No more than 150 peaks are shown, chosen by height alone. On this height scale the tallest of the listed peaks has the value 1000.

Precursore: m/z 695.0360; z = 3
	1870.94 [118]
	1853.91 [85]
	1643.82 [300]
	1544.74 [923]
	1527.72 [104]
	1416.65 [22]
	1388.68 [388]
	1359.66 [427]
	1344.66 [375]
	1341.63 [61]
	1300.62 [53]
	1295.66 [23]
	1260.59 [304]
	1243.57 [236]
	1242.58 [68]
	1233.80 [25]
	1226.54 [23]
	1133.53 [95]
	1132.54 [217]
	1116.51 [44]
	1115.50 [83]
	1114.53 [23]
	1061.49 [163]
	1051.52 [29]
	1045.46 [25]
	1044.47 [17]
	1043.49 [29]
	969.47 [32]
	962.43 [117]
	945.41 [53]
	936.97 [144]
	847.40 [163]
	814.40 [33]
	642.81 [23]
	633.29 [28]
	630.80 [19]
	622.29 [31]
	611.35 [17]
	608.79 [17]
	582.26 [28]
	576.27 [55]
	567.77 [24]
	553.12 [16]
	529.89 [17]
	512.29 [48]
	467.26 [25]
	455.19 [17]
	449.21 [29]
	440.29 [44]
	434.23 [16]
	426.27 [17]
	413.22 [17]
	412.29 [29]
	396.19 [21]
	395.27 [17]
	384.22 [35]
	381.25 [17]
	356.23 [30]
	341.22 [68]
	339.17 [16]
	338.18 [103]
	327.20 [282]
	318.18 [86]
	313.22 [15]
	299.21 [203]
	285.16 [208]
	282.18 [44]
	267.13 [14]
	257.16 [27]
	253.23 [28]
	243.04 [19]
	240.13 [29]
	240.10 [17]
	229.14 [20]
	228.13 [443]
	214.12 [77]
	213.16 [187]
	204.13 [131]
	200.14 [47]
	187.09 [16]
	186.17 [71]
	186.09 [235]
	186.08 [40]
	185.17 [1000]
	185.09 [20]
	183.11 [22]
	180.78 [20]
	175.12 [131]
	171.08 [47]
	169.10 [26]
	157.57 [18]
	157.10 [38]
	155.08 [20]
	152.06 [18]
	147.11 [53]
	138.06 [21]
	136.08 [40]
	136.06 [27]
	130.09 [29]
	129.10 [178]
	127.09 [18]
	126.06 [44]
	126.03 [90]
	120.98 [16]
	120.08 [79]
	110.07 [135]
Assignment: LVGGLVGQVQAVDRDSGNNGK (prob. 0.99)
Theoretical neutral mass: 2082.0818 Da; Matched intensity: 70%; Source protein: Hedgehog protein (A0A913XZQ8)
Ions assigned: 129.10 is y1-H2O, 130.09 is y1-NH3, 147.11 is y1, 157.10 is internal-VG, 185.17 is a2, 186.09 is internal-GQ, 186.17 is a2 iso1, 187.09 is internal-GQ iso1, 200.14 is internal-QV-CO, 204.13 is y2, 213.16 is b2, 214.12 is internal-VGG, 228.13 is internal-QV, 229.14 is internal-QV iso1, 285.16 is internal-VGQ, 299.21 is a4, 318.18 is y3, 327.20 is b4, 384.22 is internal-VGQV, 412.29 is a5, 413.22 is internal-GQVQ, 440.29 is b5, 576.27 is y6, 622.29 is y12-NH3++, 630.80 is y12++, 847.40 is y8, 945.41 is y9-NH3, 962.43 is y9, 1043.49 is y10-H2O, 1044.47 is y10-NH3, 1061.49 is y10, 1114.53 is y11-H2O, 1115.50 is y11-NH3, 1132.54 is y11, 1242.58 is y12-H2O, 1243.57 is y12-NH3, 1260.59 is y12, 1359.66 is y13, 1527.72 is y15-NH3, 1544.74 is y15, 1643.82 is y16, 1853.91 is y19-NH3, 1870.94 is y19

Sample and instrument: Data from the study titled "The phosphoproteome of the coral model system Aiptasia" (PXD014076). Taxon: Exaiptasia diaphana. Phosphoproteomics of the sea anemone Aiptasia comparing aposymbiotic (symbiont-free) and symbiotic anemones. Recorded for this sample: material: whole anemones; extract: TiO2 phosphopeptide enrichment after high pH fractionation. The digesting enzyme was trypsin. Note that fragments of known charge are reported as if singly charged.